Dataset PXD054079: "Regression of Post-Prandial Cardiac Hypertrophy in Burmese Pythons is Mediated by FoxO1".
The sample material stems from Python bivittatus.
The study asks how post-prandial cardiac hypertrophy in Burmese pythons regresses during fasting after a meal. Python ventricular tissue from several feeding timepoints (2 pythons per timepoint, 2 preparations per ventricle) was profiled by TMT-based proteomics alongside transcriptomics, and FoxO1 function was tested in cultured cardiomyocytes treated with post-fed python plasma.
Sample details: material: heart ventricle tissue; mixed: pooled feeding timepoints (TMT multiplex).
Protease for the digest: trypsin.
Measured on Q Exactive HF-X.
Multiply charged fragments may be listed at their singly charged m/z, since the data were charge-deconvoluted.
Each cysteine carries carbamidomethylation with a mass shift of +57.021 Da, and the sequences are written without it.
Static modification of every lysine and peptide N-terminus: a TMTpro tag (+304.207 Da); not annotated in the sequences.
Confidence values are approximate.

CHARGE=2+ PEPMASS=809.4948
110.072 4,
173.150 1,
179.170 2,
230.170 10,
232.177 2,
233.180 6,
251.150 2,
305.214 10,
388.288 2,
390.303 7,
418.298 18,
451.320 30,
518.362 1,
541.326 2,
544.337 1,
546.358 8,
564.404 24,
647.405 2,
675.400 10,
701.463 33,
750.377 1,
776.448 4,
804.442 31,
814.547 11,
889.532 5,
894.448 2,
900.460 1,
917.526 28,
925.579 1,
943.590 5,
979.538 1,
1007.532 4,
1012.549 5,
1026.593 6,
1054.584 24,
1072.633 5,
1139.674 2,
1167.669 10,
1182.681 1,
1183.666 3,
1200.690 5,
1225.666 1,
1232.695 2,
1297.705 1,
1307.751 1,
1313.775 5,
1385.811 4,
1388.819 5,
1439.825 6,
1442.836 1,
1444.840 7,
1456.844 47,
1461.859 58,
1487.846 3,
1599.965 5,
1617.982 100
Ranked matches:
1. LQEEIHLK | very high
Mods: only the fixed ones
Precursor mass error: +0.2 ppm
Matched intensity: 68%
Backbone bonds with an ion: 7 of 7
Taxon: Python bivittatus
Stretches of unproven order: none
Fragment matches:
m/z 1617.982: precursor
m/z 701.463: y3
m/z 804.442: b4
m/z 451.320: y1
m/z 917.526: b5
m/z 1054.584: b6
m/z 564.404: y2
m/z 418.298: b1
m/z 814.547: y4
m/z 1167.669: b7
m/z 675.400: b3
m/z 305.214: tag ion
m/z 546.358: b2
m/z 390.303: a1
m/z 1026.593: a6
m/z 943.590: y5
m/z 1072.633: y6
m/z 889.532: a5
m/z 1200.690: y7
m/z 776.448: a4
m/z 110.072: imm(H)
m/z 1183.666: y7-NH3
m/z 1139.674: a7
m/z 647.405: a3
m/z 251.150: int. IH
m/z 1182.681: y7-H2O
m/z 925.579: y5-H2O
m/z 518.362: a2